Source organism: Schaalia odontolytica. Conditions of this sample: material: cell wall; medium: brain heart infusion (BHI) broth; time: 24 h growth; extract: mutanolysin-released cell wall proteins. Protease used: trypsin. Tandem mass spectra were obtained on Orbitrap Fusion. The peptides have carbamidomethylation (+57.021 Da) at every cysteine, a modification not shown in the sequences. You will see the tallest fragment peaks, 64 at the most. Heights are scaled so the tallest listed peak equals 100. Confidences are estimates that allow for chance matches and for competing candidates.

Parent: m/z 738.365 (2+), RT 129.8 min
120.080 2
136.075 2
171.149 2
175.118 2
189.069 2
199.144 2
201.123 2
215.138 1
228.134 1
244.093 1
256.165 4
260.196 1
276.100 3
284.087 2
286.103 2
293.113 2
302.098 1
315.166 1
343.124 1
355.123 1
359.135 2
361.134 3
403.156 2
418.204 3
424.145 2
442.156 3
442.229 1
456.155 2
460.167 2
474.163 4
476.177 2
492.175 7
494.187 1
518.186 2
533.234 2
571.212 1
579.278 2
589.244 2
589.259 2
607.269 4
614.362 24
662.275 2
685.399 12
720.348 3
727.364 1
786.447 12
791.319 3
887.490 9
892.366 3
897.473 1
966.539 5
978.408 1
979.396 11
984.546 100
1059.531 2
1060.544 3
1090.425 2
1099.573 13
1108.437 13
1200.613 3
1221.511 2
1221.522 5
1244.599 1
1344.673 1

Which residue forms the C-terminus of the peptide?
That is arginine (R).

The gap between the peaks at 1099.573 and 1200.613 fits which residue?
Taking the difference yields 101.040, in agreement with threonine (T), residue mass 101.048.

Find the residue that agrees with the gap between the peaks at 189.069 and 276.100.
The interval measures 87.031 and matches serine (S), residue mass 87.032.

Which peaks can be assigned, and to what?
175.12 -> y1 +R, 614.36 -> y6, 685.40 -> y7 +A, 786.45 -> y8 +T, 887.49 -> y9 +T, 984.55 -> y10 +P, 1099.57 -> y11 +D, 1200.61 -> y12 +T, 1344.67 -> y14 +GS, 189.07 -> b2 +MG, 276.10 -> b3 +S, 492.18 -> b5 +TD, 791.32 -> b8 +PTT, 966.54 -> y10-H2O, 359.14 -> b4-H2O, 474.16 -> b5-H2O, 571.21 -> b6-H2O, 215.14 -> internal-TI, 361.13 -> internal-GSTD

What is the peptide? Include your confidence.
MGSTDPTTAPAGTIR (99%)

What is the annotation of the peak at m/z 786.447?
At m/z 786.447: y8, corresponding to the last 8 residues (TAPAGTIR), charge 1+.

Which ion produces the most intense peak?
That's y10 at m/z 984.546, in other words the last 10 residues (PTTAPAGTIR), charge 1+.

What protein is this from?
Nucleoside diphosphate kinase (ndkA, A0A6N2RYI1), residues 137 to 151.

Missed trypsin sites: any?
There are none.